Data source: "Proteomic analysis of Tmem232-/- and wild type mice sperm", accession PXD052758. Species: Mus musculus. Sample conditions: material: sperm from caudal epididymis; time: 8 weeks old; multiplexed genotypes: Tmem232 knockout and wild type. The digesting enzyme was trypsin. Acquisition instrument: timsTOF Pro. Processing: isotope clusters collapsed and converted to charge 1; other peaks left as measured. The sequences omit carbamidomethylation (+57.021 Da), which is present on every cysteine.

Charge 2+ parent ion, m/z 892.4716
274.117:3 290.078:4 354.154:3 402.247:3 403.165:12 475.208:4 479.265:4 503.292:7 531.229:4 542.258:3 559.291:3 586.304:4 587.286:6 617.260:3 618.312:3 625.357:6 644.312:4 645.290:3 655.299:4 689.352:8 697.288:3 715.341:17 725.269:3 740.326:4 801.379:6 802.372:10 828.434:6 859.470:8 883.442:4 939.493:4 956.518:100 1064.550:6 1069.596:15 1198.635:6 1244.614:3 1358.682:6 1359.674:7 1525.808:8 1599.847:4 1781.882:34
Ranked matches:
1. ALQICELPGLADQVTR | 99%
Mods: only the fixed ones
Calculated mass: 1782.9298 Da
Backbone bonds with an ion: 9 of 15
Order not fixed by the main ion series: A1-L2, Q3-I4, G9-L10, Q13-R16
Identified fragments:
274.117 3 ?
290.078 4 int CE
354.154 3 ?
402.247 3 ?
403.165 12 int ICE
475.208 4 ?
479.265 4 ?
503.292 7 y4
531.229 4 ?
542.258 3 ?
559.291 3 ?
586.304 4 b5
587.286 6 ?
617.260 3 ?
618.312 3 y5
625.357 6 ?
644.312 4 ?
645.290 3 ?
655.299 4 ?
689.352 8 y6
697.288 3 ?
715.341 17 b6
725.269 3 ?
740.326 4 ?
801.379 6 ?
802.372 10 ?
828.434 6 b7
859.470 8 y8
883.442 4 ?
939.493 4 y9-NH3
956.518 100 y9
1064.550 6 ?
1069.596 15 y10
1198.635 6 y11
1244.614 3 ?
1358.682 6 y12
1359.674 7 y12 13C
1525.808 8 ?
1599.847 4 y14
1781.882 34 ?